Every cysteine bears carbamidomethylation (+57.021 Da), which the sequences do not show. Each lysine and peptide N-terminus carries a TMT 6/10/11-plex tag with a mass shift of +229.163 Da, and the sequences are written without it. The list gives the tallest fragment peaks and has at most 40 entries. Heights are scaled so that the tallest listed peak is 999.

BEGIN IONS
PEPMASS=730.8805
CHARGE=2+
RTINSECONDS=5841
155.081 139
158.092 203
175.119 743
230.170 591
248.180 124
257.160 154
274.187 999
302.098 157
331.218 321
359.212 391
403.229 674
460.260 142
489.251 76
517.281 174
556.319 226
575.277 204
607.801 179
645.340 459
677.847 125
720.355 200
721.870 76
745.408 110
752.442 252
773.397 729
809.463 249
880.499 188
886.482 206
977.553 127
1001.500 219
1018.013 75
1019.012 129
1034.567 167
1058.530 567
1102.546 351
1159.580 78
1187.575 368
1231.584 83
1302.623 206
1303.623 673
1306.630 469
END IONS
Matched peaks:
y1-NH3 158.092
y1 175.119
cleaved tag 230.170
y2-NH3 257.160
y2 274.187
int GDE 302.098
a1 331.218
b1 359.212
y3 403.229
b2 460.260
b3 517.281
y5 575.277
b4 645.340
parent-H2O++ 721.870
a5 745.408
b5 773.397
b6 886.482
y9 1001.500
b8 1058.530
y10 1102.546
a9 1159.580
b9 1187.575
Match: ETGQQIGDEVR
Reliability: 0.99
PTMs: only the fixed ones | Chemical formula: C57[13C]4H102N17[15N]O23 | Mass error: -0.4 ppm | Backbone bonds with an ion: 9 of 10 | Protein match: Egl nine homolog 1 (EGLN1, Q9GZT9) | Observed mass: 1459.746 Da | Order taken from the database: G7-D8
Likely also present: SGDRGETGPAGPAGPVGPVGAR, 3+, precursor 731.05. Ions: b3 489.251, y6 556.319, y8 752.442, y9 809.463, y10 880.499, y11 977.553, y12 1034.567

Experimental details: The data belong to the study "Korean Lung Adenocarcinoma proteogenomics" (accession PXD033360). The sample was prepared from Homo sapiens. Sample details: material: lung tissue; clinical group: never-smoker lung adenocarcinoma without EGFR or ALK alteration; extract: tryptic peptides, high-pH reversed-phase fraction, global proteome; fraction: 23. The enzyme used for digestion was trypsin. Fragmentation by HCD; spectra measured on Q Exactive.